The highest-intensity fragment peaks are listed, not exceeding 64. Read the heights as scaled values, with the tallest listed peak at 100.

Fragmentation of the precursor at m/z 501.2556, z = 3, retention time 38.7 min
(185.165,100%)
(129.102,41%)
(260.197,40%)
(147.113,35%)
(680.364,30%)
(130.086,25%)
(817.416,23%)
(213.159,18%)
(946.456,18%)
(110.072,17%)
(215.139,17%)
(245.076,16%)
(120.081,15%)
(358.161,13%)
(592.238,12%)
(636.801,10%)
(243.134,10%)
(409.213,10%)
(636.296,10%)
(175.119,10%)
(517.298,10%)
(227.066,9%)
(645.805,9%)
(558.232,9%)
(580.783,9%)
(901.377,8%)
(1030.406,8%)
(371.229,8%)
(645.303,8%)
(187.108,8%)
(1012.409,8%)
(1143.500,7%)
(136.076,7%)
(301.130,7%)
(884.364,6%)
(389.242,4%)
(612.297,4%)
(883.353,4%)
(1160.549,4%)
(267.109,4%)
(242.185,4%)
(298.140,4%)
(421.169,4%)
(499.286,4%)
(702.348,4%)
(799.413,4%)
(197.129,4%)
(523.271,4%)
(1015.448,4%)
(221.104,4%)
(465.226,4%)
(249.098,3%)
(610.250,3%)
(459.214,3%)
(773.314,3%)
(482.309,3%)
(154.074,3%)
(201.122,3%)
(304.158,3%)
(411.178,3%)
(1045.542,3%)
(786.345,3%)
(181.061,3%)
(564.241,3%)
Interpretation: VLEN[+0.9840]VEHYQELK (0.99)
Precursor error: -0.7 ppm
Explained intensity: 79%
Bonds covered: 10 of 11
Source protein: Alpha-1,3/1,6-mannosyltransferase ALG2 (ALG2, Q9H553)
Species: Homo sapiens
Order not shown by the fragments: V1-L2
Identified fragments:
(185.165,100%) = a2
(129.102,41%) = y1-H2O
(260.197,40%) = y2
(147.113,35%) = y1
(680.364,30%) = y5
(130.086,25%) = y1-NH3
(817.416,23%) = y6
(213.159,18%) = b2
(946.456,18%) = y7
(110.072,17%) = immonium H
(215.139,17%) = LE-CO internal
(245.076,16%) = EN[+0.9840] internal
(120.081,15%) = ?
(358.161,13%) = LEN[+0.9840] internal
(592.238,12%) = ?
(636.801,10%) = y10-NH3++
(243.134,10%) = LE internal
(409.213,10%) = y6++
(636.296,10%) = y10-H2O++
(175.119,10%) = ?
(517.298,10%) = y4
(227.066,9%) = EN[+0.9840]-H2O internal
(645.805,9%) = y10++ 13C
(558.232,9%) = EHYQ internal
(580.783,9%) = y9++
(901.377,8%) = ?
(1030.406,8%) = ?
(371.229,8%) = y3-H2O
(645.303,8%) = y10++
(187.108,8%) = ?
(1012.409,8%) = ?
(1143.500,7%) = ?
(136.076,7%) = immonium Y
(301.130,7%) = HY internal
(884.364,6%) = ?
(389.242,4%) = y3
(612.297,4%) = ?
(883.353,4%) = ?
(1160.549,4%) = y9
(267.109,4%) = EH internal
(242.185,4%) = y2-H2O
(298.140,4%) = ?
(421.169,4%) = YQE internal
(499.286,4%) = y4-H2O
(702.348,4%) = ?
(799.413,4%) = y6-H2O
(197.129,4%) = ?
(523.271,4%) = y8++
(1015.448,4%) = ?
(221.104,4%) = ?
(465.226,4%) = y7-NH3++
(249.098,3%) = EH-H2O internal
(610.250,3%) = ?
(459.214,3%) = ?
(773.314,3%) = ?
(482.309,3%) = ?
(154.074,3%) = ?
(201.122,3%) = ?
(304.158,3%) = ?
(411.178,3%) = ?
(1045.542,3%) = y8
(786.345,3%) = ?
(181.061,3%) = ?
(564.241,3%) = ?

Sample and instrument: The specimen is from Homo sapiens. The digest was prepared with trypsin. The data were collected using HCD fragmentation.